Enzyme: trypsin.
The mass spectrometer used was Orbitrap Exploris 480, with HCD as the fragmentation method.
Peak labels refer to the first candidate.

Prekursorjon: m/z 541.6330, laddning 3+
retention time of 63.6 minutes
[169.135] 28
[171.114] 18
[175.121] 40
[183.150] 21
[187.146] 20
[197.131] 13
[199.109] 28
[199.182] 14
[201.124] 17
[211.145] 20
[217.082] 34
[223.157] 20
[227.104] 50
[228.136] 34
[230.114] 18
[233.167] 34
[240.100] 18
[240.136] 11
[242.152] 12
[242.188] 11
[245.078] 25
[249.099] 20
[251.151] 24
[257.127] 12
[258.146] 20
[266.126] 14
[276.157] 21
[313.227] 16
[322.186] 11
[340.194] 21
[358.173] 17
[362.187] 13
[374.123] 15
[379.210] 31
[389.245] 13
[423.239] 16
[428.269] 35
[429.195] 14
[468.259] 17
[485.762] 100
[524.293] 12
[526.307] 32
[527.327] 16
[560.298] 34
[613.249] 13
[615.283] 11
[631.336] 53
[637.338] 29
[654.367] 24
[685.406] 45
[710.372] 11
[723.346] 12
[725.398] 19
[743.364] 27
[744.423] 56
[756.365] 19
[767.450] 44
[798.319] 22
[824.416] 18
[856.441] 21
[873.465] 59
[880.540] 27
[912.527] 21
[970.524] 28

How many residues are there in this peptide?
It has 13 residues.

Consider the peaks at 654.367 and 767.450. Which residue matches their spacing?
Spacing 113.083 -> leucine or isoleucine (L/I), residue mass 113.084.

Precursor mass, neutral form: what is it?
That works out to 1621.877 Da: (m/z − 1.00728) × 3.

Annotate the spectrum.
276.157 is y2+ +EK; 389.245 is y3+ +I; 526.307 is y4+ +H; 654.367 is y5+ +Q; 767.450 is y6+ +L; 880.540 is y7+ +L; 242.188 is b2+ +LK; 743.364 is b6+; 856.441 is b7+ +L; 258.146 is y2-H2O+; 637.338 is y5-NH3+; 340.194 is b3-NH3+; 468.259 is b4-H2O+

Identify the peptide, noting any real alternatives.
LKDEEQLLQHIEK (99%)

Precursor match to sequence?
Error +5.9 ppm vs. calculated m/z 541.6298.